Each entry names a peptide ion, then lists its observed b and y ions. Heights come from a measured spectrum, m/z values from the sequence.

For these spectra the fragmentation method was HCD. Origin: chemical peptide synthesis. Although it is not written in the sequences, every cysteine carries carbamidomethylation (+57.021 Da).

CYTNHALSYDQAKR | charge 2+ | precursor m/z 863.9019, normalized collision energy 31
175.119: 20% <y1>
324.101: 20% <b2>
425.149: 13% <b3>
502.310: 53% <y4>
539.192: 13% <b4>
594.810: 33% <y10++>
651.831: 13% <y11++>
676.251: 20% <b5>
702.355: 13% <y12++>
747.288: 40% <b6>
860.372: 13% <b7>
867.432: 80% <y7>
980.516: 67% <y8>
1051.553: 100% <y9>
1188.612: 33% <y10>

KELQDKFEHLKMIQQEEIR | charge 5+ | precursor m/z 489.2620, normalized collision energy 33
175.119: 75% <y1>
258.145: 4% <b2>
288.203: 100% <y2>
371.229: 6% <b3>
371.708: 4% <b6++>
385.865: 5% <b9+++>
417.246: 84% <y3>
445.243: 3% <b7++>
458.248: 2% <y7++>
466.258: 8% <b11+++>
509.764: 4% <b8++>
509.938: 10% <b12+++>
546.288: 58% <y4>
547.632: 12% <b13+++>
578.293: 14% <b9++>
590.319: 6% <b14+++>
614.314: 7% <b5>
634.835: 19% <b10++>
644.358: 3% <y10++>
674.347: 22% <y5>
691.358: 5% <y16+++>
698.883: 6% <b11++>
742.409: 2% <b6>
764.403: 6% <b12++>
820.945: 6% <b13++>
884.974: 2% <b14++>

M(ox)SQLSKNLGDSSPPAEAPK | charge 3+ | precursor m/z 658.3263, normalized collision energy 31
147.113: 3% <y1>
235.075: 11% <b2>
244.166: 15% <y2>
306.671: 4% <y6++>
315.203: 7% <y3>
355.198: 58% <y7++>
363.133: 20% <b3>
398.714: 3% <y8++>
403.197: 3% <b7++>
444.245: 3% <y4>
459.739: 3% <b8++>
476.217: 10% <b4>
488.250: 3% <b9++>
515.282: 3% <y5>
545.763: 8% <b10++>
563.249: 4% <b5>
589.280: 4% <b11++>
612.335: 33% <y6>
705.865: 4% <y14++>
709.388: 100% <y7>
749.381: 12% <y15++>
796.420: 19% <y8>
805.387: 11% <b7>
805.923: 10% <y16++>
869.952: 6% <y17++>
883.452: 18% <y9>
913.468: 6% <y18++>
918.471: 6% <b8>
975.493: 3% <b9>
998.479: 10% <y10>
1055.500: 21% <y11>
1090.520: 5% <b10>
1168.584: 4% <y12>
1264.584: 3% <b12>
1282.627: 4% <y13>

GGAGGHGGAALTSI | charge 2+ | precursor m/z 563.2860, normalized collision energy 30
132.102: 21% <y1>
186.087: 2% <b3>
219.134: 100% <y2>
320.182: 20% <y3>
347.157: 7% <b10++>
403.699: 10% <b11++>
437.189: 9% <b6>
454.223: 15% <b12++>
494.211: 5% <b7>
497.739: 5% <b13++>
551.232: 4% <b8>
622.269: 15% <b9>
693.306: 52% <b10>
806.390: 80% <b11>
907.438: 49% <b12>
994.470: 10% <b13>

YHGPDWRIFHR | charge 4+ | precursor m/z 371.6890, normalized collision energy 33
156.593: 8% <y2++>
175.119: 63% <y1>
230.127: 2% <y3++>
286.669: 2% <y4++>
301.130: 64% <b2>
305.508: 24% <y6+++>
312.178: 39% <y2>
358.151: 20% <b3>
364.719: 33% <y5++>
376.202: 14% <y8+++>
440.895: 2% <y10+++>
456.709: 4% <b7++>
457.759: 100% <y6++>
459.246: 22% <y3>
515.273: 36% <y7++>
563.799: 5% <y8++>
570.231: 5% <b5>
572.330: 15% <y4>
592.310: 10% <y9++>

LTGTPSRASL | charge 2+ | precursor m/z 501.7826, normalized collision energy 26
132.102: 2% <y1>
215.139: 37% <b2>
219.134: 2% <y2>
272.160: 2% <b3>
315.682: 12% <y6++>
357.201: 4% <b7++>
366.206: 2% <y7++>
373.208: 16% <b4>
436.235: 14% <b9++>
445.241: 3% <y9++>
533.304: 2% <y5>
630.357: 100% <y6>
731.405: 7% <y7>
784.431: 2% <b8>
788.426: 89% <y8>
871.463: 5% <b9>
889.474: 23% <y9>

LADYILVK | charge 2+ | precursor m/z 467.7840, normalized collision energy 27
147.113: 7% <y1>
185.128: 36% <b2>
246.181: 9% <y2>
300.155: 7% <b3>
359.265: 13% <y3>
463.219: 8% <b4>
472.349: 7% <y4>
576.303: 10% <b5>
635.413: 17% <y5>
750.440: 100% <y6>
821.477: 81% <y7>

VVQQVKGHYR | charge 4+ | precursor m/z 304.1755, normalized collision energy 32
175.119: 31% <y1>
199.144: 2% <b2>
238.124: 13% <y3++>
266.635: 9% <y4++>
330.682: 20% <y5++>
338.182: 46% <y2>
339.186: 8% <y8+++>
380.217: 4% <y6++>
475.241: 21% <y3>
532.263: 100% <y4>
660.358: 48% <y5>
759.426: 18% <y6>
887.485: 2% <y7>

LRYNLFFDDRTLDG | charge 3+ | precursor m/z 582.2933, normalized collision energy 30
191.066: 35% <y2>
270.192: 3% <b2>
274.153: 5% <b4++>
330.695: 5% <b5++>
433.256: 3% <b3>
469.714: 4% <y8++>
547.299: 48% <b4>
660.383: 100% <b5>
676.326: 12% <y6>
777.907: 90% <b12++>
791.353: 39% <y7>
807.451: 40% <b6>
938.421: 91% <y8>
1069.547: 3% <b8>
1085.490: 12% <y9>

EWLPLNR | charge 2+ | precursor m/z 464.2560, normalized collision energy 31
175.119: 6% <y1>
250.153: 26% <y4++>
289.162: 4% <y2>
306.695: 2% <y5++>
316.129: 13% <b2>
402.246: 6% <y3>
499.299: 100% <y4>
612.383: 25% <y5>

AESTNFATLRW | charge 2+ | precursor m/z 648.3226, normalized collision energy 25
201.087: 60% <b2>
205.097: 15% <y1>
288.119: 16% <b3>
361.198: 29% <y2>
389.167: 5% <b4>
454.243: 2% <y7++>
474.282: 23% <y3>
503.210: 8% <b5>
504.767: 3% <y8++>
546.278: 15% <b10++>
548.283: 18% <y9++>
575.330: 59% <y4>
612.804: 6% <y10++>
646.367: 100% <y5>
650.278: 14% <b6>
721.315: 6% <b7>
793.436: 67% <y6>
822.363: 3% <b8>
907.478: 63% <y7>
935.447: 2% <b9>
1008.526: 30% <y8>
1091.548: 14% <b10>
1095.558: 88% <y9>
1224.601: 2% <y10>

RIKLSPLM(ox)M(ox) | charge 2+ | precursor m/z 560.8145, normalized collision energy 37
166.053: 100% <y1>
270.192: 7% <b2>
299.705: 4% <b5++>
313.089: 91% <y2>
348.232: 13% <b6++>
398.287: 18% <b3>
404.774: 33% <b7++>
426.173: 4% <y3>
478.292: 12% <b8++>
511.371: 25% <b4>
523.225: 22% <y4>
598.404: 67% <b5>
610.258: 7% <y5>
695.456: 13% <b6>
808.540: 86% <b7>
955.576: 13% <b8>

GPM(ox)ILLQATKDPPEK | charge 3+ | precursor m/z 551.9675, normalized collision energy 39
147.113: 9% <y1>
155.081: 8% <b2>
276.155: 4% <y2>
302.117: 10% <b3>
373.208: 21% <y3>
415.201: 6% <b4>
470.261: 100% <y4>
528.285: 4% <b5>
585.288: 2% <y5>
641.369: 2% <b6>
713.383: 2% <y6>
814.430: 3% <y7>
885.468: 5% <y8>
1013.526: 1% <y9>
1126.610: 1% <y10>

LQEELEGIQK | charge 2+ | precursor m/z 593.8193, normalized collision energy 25
147.113: 5% <y1>
242.150: 60% <b2>
275.171: 7% <y2>
371.193: 11% <b3>
388.255: 1% <y3>
445.277: 14% <y4>
500.235: 5% <b4>
537.277: 14% <y9++>
574.320: 14% <y5>
613.319: 3% <b5>
687.404: 13% <y6>
742.362: 2% <b6>
799.383: 2% <b7>
816.446: 20% <y7>
912.467: 2% <b8>
945.489: 100% <y8>
1073.547: 4% <y9>